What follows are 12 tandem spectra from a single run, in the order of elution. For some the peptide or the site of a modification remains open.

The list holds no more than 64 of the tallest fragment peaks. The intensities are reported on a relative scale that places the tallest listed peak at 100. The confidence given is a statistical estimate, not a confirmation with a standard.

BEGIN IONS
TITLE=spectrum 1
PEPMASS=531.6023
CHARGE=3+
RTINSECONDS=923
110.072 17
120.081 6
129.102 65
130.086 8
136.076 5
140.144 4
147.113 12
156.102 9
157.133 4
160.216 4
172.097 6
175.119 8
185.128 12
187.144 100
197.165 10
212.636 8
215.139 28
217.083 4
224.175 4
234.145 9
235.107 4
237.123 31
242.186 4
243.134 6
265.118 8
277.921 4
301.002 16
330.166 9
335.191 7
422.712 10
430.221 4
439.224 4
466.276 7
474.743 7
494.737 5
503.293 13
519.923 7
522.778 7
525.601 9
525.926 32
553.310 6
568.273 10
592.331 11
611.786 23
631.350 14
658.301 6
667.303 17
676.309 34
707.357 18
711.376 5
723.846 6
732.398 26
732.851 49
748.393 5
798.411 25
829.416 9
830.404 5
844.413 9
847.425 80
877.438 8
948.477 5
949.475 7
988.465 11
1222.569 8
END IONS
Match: KLESFGSHDGK[+72.0211]TSK
Chance of being right: 85%
Competing matches: n/a
Calculated mass: 1591.7842 Da
Precursor mass error: +0.5 ppm
Matched intensity: 43%
Bond coverage: 11 of 13
Assigned peaks: 129.102 y1-H2O+, 732.851 y13++, 676.309 y12++, 525.926 precursor-NH3+++, 611.786 y11++, 707.357 y6+, 110.072 H immonium, 667.303 y12-H2O++, 147.113 y1+, 592.331 y5+, 988.465 y9+, 568.273 y10++, 422.712 y7++, 525.601 precursor-H2O+++, 844.413 y7+, 234.145 y2+, 330.166 internal LES, 1222.569 y11+, 130.086 y1-NH3+, 335.191 y3+, 723.846 b13++, 120.081 F immonium, 494.737 y9++, 224.175 b2-H2O+, 242.186 b2+

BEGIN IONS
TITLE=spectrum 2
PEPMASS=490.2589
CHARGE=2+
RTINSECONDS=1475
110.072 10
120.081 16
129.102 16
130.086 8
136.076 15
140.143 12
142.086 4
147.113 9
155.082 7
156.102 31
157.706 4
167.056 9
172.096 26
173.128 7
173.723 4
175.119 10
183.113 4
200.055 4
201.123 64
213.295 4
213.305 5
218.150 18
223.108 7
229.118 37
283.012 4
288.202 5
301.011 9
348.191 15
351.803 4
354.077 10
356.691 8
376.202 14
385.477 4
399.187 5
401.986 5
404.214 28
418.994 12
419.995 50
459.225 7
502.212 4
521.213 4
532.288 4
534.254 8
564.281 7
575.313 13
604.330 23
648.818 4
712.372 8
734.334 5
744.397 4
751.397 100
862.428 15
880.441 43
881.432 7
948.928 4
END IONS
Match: VEFK[+72.0211]GEAK
Chance of being right: 90%
Competing matches: n/a
Calculated mass: 978.5022 Da
Precursor mass error: +1.1 ppm
Matched intensity: 54%
Bond coverage: 6 of 7
Assigned peaks: 751.397 y6+, 201.123 a2+, 880.441 y7+, 229.118 b2+, 404.214 y4+, 604.330 y5+, 218.150 y2+, 120.081 F immonium, 129.102 y1-H2O+, 348.191 a3+, 862.428 y7-H2O+, 376.202 y6++, 147.113 y1+, 130.086 y1-NH3+, 534.254 internal EFK[+72.0211]G

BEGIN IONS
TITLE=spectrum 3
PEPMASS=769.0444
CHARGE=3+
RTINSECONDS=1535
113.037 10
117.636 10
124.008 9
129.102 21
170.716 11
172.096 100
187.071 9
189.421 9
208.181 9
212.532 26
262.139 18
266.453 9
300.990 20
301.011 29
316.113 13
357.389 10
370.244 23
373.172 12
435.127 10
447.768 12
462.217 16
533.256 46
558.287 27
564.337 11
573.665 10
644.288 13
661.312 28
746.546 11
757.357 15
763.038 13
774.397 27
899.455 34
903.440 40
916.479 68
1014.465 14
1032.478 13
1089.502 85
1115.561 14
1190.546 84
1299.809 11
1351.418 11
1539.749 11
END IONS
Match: KLQGETN[+0.9840]QK[+86.0368]TGEELQAAEDK isolated at M+1
Chance of being right: 50%
Competing matches: KLQGETNQK[+86.0368]TGEELQAAEDK isolated at M+2, 25%; KLQGETNQ[+0.9840]K[+86.0368]TGEELQAAEDK isolated at M+1, 10%
The extra dalton could be deamidation or an isotope peak.
Assigned peaks for the first candidate: 1089.502 y10+, 1190.546 y11+, 533.256 y5+, 903.440 y8+, 661.312 y6+, 774.397 y7+, 370.244 b3+, 129.102 y1-H2O+, 262.139 y2+, 462.217 y4+, 757.357 b13-NH3++, 1014.465 y9-H2O+, 316.113 internal GEE, 1032.478 y9+, 763.038 precursor-NH3+++, 644.288 y6-NH3+, 373.172 y3-H2O+, 187.071 internal GE

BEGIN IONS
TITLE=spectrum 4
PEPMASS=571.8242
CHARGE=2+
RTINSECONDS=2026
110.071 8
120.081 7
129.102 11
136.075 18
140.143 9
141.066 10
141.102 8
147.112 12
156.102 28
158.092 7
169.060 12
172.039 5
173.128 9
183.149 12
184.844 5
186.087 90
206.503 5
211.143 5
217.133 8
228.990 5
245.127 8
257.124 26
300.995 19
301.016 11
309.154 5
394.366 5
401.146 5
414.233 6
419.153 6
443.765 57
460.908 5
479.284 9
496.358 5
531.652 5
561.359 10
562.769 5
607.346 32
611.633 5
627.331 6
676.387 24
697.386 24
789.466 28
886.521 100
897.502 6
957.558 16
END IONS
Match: ANAPLDTK[+72.0211]LK
Chance of being right: 85%
Competing matches: n/a
Calculated mass: 1141.6343 Da
Precursor mass error: -0.4 ppm
Matched intensity: 60%
Bond coverage: 6 of 9
Assigned peaks: 886.521 y7+, 186.087 b2+, 443.765 y7++, 789.466 y6+, 257.124 b3+, 676.387 y5+, 957.558 y8+, 183.149 internal PL-CO, 169.060 b2-NH3+, 147.112 y1+, 129.102 y1-H2O+, 561.359 y4+, 479.284 y8++, 158.092 a2+, 627.331 internal PLDTK[+72.0211], 211.143 internal PL

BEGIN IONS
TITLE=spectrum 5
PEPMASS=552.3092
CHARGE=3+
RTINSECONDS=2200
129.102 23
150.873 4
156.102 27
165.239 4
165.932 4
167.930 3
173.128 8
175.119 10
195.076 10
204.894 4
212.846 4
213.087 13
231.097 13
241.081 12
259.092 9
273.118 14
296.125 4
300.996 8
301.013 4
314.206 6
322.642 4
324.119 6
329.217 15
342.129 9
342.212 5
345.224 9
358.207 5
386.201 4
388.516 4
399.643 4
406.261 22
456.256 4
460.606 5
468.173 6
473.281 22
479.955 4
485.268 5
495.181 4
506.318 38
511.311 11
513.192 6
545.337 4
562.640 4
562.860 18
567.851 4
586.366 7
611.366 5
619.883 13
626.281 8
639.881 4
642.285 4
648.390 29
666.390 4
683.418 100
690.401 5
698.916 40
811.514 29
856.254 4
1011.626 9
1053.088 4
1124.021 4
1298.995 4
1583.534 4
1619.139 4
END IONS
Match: EETGNLK[+72.0211]KPLQGLR
Chance of being right: 90%
Competing matches: n/a
Calculated mass: 1653.9050 Da
Precursor mass error: +0.5 ppm
Matched intensity: 69%
Bond coverage: 11 of 13
Assigned peaks: 683.418 y6+, 698.916 y12++, 506.318 y8++, 648.390 y11++, 811.514 y7+, 406.261 y7++, 473.281 y4+, 562.860 y9++, 329.217 internal K[+72.0211]K, 273.118 internal TGN, 231.097 a2+, 619.883 y10++, 241.081 b2-H2O+, 175.119 y1+, 345.224 y3+, 1011.626 y8+, 342.129 b3-H2O+, 259.092 b2+, 626.281 b6-H2O+, 586.366 y5+, 314.206 internal LK[+72.0211], 513.192 b5-H2O+, 342.212 y6++, 690.401 y12-NH3++, 485.268 internal GNLK[+72.0211], 611.366 y10-NH3++, 639.881 y11-NH3++, 666.390 y6-NH3+, 456.256 y4-NH3+, 386.201 internal TGNL

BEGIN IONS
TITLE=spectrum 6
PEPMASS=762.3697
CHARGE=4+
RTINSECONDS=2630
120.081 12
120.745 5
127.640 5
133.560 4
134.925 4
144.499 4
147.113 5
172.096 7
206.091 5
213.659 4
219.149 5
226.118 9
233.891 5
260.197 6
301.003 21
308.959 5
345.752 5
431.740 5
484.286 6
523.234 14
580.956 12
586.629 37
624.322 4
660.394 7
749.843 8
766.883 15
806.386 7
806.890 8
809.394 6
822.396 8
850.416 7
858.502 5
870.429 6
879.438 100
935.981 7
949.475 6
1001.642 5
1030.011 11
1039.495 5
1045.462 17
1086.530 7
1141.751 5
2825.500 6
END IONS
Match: FVSM[+15.9949]YK[+86.0368]Q[+0.9840]GMLPQGEIFHVHNDSHLK isolated at M+1
Chance of being right: 35%
Competing matches: n/a
Assigned peaks: 879.438 y15++, 586.629 y15+++, 766.883 y13++, 120.081 F immonium, 1030.011 y18++, 226.118 internal PQ, 822.396 y14-NH3++, 850.416 y7+, 935.981 y16++, 260.197 y2+, 870.429 y15-H2O++, 484.286 y4+, 147.113 y1+, 219.149 a2+, 624.322 y16+++

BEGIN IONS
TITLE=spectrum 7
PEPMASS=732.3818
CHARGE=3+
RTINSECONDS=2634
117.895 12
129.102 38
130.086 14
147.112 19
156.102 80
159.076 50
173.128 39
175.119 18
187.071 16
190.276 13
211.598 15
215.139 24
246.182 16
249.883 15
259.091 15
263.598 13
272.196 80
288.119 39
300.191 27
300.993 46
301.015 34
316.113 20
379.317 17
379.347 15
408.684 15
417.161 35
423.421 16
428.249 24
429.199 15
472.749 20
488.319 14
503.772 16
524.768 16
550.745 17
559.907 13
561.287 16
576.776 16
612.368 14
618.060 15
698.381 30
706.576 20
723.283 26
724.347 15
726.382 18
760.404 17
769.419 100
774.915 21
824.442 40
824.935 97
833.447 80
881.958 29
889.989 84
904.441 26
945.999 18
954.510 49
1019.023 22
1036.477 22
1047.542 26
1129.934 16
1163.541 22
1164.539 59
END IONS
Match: TGEELQAAEDK[+72.0211]VNHLNKVK
Chance of being right: 55%
Competing matches: TGEELQAAEDKVNHLNK[+72.0211]VK, 5%
These differ only in where the modification sits.
Assigned peaks for the first candidate: 769.419 y13++, 824.935 y14-NH3++, 889.989 y15++, 833.447 y14++, 272.196 internal K[+72.0211]V-CO, 159.076 b2+, 954.510 y16++, 824.442 y14-H2O++, 288.119 b3+, 129.102 y1-H2O+, 417.161 b4+, 698.381 y11++, 300.191 internal K[+72.0211]V, 1047.542 y18++, 1019.023 y17++, 316.113 internal GEE, 147.112 y1+, 726.382 precursor-H2O+++, 945.999 y16-NH3++, 187.071 internal GE, 246.182 y2+, 259.091 internal EE, 429.199 internal GEEL, 130.086 y1-NH3+, 488.319 y4+

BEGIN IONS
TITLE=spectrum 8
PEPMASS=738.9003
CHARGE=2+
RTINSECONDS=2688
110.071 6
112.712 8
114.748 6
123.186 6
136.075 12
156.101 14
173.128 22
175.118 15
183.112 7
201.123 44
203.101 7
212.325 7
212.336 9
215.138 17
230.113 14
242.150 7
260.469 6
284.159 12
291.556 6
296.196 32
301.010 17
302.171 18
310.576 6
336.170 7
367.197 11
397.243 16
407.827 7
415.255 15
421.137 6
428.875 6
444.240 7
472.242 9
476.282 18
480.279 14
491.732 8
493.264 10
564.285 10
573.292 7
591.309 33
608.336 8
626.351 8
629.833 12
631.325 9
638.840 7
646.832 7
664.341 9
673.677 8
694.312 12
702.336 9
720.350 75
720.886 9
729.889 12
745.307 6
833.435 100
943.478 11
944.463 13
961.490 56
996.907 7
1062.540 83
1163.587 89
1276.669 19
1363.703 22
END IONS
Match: ISLTTQLEDTK[+72.0211]R
Chance of being right: 90%
Competing matches: n/a
Calculated mass: 1475.7831 Da
Precursor mass error: +2.0 ppm
Matched intensity: 75%
Bond coverage: 10 of 11
Assigned peaks: 833.435 y6+, 1163.587 y9+, 1062.540 y8+, 720.350 y5+, 961.490 y7+, 201.123 b2+, 591.309 y4+, 296.196 b3-H2O+, 1363.703 y11+, 173.128 a2+, 1276.669 y10+, 302.171 internal TK[+72.0211], 476.282 y3+, 215.138 internal LT, 397.243 b4-H2O+, 175.118 y1+, 415.255 b4+, 230.113 internal TQ, 944.463 y7-NH3+, 729.889 precursor-H2O++, 284.159 internal TK[+72.0211]-H2O, 629.833 y10-H2O++, 943.478 y7-H2O+, 702.336 y5-H2O+, 472.242 y7-H2O++, 626.351 b6-H2O+, 638.840 y10++, 573.292 y4-H2O+, 203.101 internal TT, 242.150 internal QL, 183.112 b2-H2O+

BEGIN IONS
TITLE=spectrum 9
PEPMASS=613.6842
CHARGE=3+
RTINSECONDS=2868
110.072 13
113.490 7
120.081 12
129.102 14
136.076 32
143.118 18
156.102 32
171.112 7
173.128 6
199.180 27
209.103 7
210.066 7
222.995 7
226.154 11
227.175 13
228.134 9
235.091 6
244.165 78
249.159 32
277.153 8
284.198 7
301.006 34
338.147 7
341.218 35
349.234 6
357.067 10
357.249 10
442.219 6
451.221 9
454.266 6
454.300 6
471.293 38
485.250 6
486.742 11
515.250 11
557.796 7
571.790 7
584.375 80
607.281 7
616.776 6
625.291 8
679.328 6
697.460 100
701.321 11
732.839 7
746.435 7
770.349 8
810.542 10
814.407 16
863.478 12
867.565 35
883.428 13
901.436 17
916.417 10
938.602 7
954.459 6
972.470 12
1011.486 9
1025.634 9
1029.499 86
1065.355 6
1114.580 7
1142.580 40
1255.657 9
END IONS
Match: LYAHEK[+72.0211]SAGIIINLPK
Chance of being right: 90%
Competing matches: n/a
Calculated mass: 1838.0302 Da
Precursor mass error: +0.3 ppm
Matched intensity: 82%
Bond coverage: 13 of 15
Assigned peaks: 697.460 y6+, 1029.499 b9+, 584.375 y5+, 244.165 y2+, 1142.580 b10+, 471.293 y4+, 867.565 y8+, 341.218 internal IIN, 249.159 a2+, 136.076 Y immonium, 199.180 internal II-CO, 143.118 internal GI-CO, 901.436 b7+, 814.407 b6+, 129.102 y1-H2O+, 227.175 internal II, 883.428 b7-H2O+, 110.072 H immonium, 863.478 y15++, 972.470 b8+, 486.742 b8++, 226.154 y2-H2O+, 515.250 b9++, 357.249 y3+, 810.542 y7+, 1011.486 b9-H2O+, 451.221 b7++, 1025.634 y10+, 228.134 internal IN, 1255.657 b11+, 277.153 b2+, 746.435 y13++, 209.103 internal AH, 571.790 b10++, 1114.580 a10+, 171.112 internal GI, 938.602 y9+, 284.198 internal GII, 338.147 internal AHE, 454.300 internal IIIN, 442.219 b7-H2O++, 349.234 y6++, 485.250 b4+, 454.266 y4-NH3+, 954.459 b8-H2O+

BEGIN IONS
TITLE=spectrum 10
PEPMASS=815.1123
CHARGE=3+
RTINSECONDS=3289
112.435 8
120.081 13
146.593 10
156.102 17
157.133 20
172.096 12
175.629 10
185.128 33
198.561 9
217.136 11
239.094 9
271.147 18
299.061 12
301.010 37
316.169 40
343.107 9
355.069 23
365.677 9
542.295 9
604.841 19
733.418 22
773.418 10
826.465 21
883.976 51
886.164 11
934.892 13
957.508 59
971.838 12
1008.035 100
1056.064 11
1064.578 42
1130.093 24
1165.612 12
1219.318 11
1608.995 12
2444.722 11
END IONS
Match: IAMLTFDK[+58.0055]TRPPVAAGATGLAQR
Chance of being right: 40%
Competing matches: n/a
Assigned peaks: 1008.035 y19++, 957.508 y18++, 883.976 y17++, 1064.578 y20++, 316.169 b3+, 185.128 b2+, 1130.093 y21++, 733.418 y15++, 826.465 y16++, 157.133 a2+, 604.841 y13++, 120.081 F immonium, 1165.612 y22++, 1056.064 y20-NH3++, 773.418 y8+

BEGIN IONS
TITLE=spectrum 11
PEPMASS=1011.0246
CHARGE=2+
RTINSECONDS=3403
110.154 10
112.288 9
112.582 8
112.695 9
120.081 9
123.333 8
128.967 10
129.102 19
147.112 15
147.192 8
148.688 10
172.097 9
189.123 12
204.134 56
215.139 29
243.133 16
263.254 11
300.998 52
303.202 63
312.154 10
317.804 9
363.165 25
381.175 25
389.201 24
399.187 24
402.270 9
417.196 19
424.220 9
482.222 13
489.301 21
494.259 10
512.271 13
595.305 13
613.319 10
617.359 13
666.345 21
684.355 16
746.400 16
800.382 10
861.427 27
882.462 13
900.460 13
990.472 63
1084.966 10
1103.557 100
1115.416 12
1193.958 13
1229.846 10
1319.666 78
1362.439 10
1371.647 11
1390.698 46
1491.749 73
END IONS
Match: EISSLTAK[+86.0368]LEDEQSVVGK isolated at M+2
Chance of being right: 90%
Competing matches: n/a
Calculated mass: 2018.0419 Da
Matched intensity: 50%
Bond coverage: 12 of 17
Assigned peaks: 1103.557 y10+, 990.472 y9+, 303.202 y3+, 204.134 y2+, 215.139 a2+, 861.427 y8+, 399.187 b4-H2O+, 389.201 a4+, 489.301 y5+, 129.102 y1-H2O+, 417.196 b4+, 684.355 b7-H2O+, 243.133 b2+, 746.400 y7+, 147.112 y1+, 512.271 b5-H2O+, 617.359 y6+, 312.154 b3-H2O+, 800.382 b14-H2O++, 613.319 b6-H2O+, 402.270 y4+

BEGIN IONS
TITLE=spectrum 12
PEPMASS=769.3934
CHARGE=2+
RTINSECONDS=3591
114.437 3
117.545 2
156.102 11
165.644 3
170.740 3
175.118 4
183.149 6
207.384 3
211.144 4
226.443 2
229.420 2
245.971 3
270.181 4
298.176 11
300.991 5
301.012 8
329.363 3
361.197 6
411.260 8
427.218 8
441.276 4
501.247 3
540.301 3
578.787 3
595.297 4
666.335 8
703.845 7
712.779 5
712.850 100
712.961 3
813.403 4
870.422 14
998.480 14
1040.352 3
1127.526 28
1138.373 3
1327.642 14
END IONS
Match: IPK[+72.0211]EQGFASFWR
Chance of being right: 90%
Competing matches: n/a
Calculated mass: 1536.7725 Da
Precursor mass error: -0.2 ppm
Matched intensity: 77%
Bond coverage: 10 of 11
Assigned peaks: 712.850 y11++, 1127.526 y9+, 870.422 y7+, 1327.642 y10+, 998.480 y8+, 298.176 internal PK[+72.0211], 411.260 b3+, 666.335 y5+, 427.218 internal PK[+72.0211]E, 703.845 y11-H2O++, 361.197 y2+, 183.149 a2+, 813.403 y6+, 211.144 b2+, 270.181 internal PK[+72.0211]-CO, 595.297 y4+, 175.118 y1+, 540.301 b4+

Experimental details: The sample material stems from Frankliniella sp. BIOUG14947-G11. Sample details: material: whole insect; extract: anti-lactyllysine immunoaffinity enrichment. Digestion of the proteins employed trypsin. Fragmentation was carried out by HCD, with Q Exactive HF as the instrument.